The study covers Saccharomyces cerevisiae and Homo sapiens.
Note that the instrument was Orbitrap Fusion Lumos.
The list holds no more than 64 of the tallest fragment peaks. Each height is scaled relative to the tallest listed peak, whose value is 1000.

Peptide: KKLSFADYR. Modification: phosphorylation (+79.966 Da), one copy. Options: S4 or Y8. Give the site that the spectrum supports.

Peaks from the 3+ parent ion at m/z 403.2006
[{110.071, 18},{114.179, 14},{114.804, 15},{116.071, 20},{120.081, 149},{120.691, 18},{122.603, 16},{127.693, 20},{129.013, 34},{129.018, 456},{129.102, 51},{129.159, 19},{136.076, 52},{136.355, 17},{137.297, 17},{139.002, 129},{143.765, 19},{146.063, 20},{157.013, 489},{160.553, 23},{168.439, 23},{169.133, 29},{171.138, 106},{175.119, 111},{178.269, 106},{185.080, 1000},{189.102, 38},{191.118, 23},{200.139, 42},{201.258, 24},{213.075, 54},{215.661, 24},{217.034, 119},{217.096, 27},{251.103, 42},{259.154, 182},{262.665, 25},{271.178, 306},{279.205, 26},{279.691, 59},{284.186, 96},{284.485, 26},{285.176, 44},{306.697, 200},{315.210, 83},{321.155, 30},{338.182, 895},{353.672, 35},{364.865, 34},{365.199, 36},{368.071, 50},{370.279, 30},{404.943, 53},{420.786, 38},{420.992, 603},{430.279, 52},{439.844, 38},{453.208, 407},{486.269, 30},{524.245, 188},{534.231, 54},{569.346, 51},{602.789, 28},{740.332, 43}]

With the modification on S4 there is a fit to y2+ at 338.182, y3+ at 453.208 and y4+ at 524.245; with it on Y8 there is not. S4 bears the modification, and the peptide is KKLS(ph)FADYR.

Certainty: 0.99
Identified fragments: 120.08 Imm-F; 129.10 b2++; 136.08 Imm-Y; 175.12 y1+; 321.16 y2-NH3+; 338.18 y2+; 370.28 b3+; 453.21 y3+; 524.25 y4+; 740.33 y6-H3PO4+